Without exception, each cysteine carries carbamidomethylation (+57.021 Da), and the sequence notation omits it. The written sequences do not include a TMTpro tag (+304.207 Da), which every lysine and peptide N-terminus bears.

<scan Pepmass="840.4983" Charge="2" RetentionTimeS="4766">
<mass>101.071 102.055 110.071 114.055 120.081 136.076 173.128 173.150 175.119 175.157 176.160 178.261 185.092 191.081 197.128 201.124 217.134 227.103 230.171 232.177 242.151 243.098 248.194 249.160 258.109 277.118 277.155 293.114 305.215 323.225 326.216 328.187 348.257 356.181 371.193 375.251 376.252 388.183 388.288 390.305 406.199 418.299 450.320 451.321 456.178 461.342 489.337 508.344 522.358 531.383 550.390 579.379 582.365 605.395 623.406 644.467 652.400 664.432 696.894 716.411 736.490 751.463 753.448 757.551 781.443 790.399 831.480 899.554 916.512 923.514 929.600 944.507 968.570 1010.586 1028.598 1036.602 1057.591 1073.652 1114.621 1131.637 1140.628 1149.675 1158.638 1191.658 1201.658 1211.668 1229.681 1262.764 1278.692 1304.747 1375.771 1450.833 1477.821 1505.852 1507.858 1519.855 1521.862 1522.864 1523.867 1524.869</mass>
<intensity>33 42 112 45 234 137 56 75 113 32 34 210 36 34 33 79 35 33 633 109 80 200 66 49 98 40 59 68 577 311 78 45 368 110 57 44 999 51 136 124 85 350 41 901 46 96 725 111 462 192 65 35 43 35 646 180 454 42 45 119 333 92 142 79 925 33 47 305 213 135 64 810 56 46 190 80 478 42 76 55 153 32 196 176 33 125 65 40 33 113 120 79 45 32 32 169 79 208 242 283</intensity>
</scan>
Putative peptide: ALYEYLTAK (prob. 99%)
Chemical formula: C67[13C]14H128N12[15N]4O21; Calculated monoisotopic mass: 1678.9791 Da; Error: +1.8 ppm; Matched intensity: 60%; Protein match: Leucine-rich PPR motif-containing protein, mitochondrial (Lrpprc, Q6PB66); Protein's organism: Mus musculus; Stretches of unproven order: none
Fragment ions:
y1: 451.321
y2: 522.358
y3: 623.406
y4: 736.490
y5: 899.554
y6: 1028.598
y7: 1191.658
y8: 1304.747
b1: 376.252
b2: 489.337
b3: 652.400
b4: 781.443
b5: 944.507
b6: 1057.591
b7: 1158.638
b8: 1229.681
y3-H2O: 605.395
y6-H2O: 1010.586
b7-H2O: 1140.628
b8-H2O: 1211.668
a1: 348.257
a2: 461.342
a4: 753.448
a5: 916.512
int. LY-CO: 249.160
int. LY: 277.155
int. YE: 293.114
int. LYE: 406.199
int. YEY: 456.178
E immonium: 102.055
Y immonium: 136.076
intact tag: 305.215

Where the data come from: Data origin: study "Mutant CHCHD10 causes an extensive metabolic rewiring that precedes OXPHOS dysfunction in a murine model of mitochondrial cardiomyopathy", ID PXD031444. Sample species: Mus musculus. The sample: material: heart. The peptides result from digestion with trypsin. Fragment spectra were generated by HCD and measured on Orbitrap Fusion Lumos.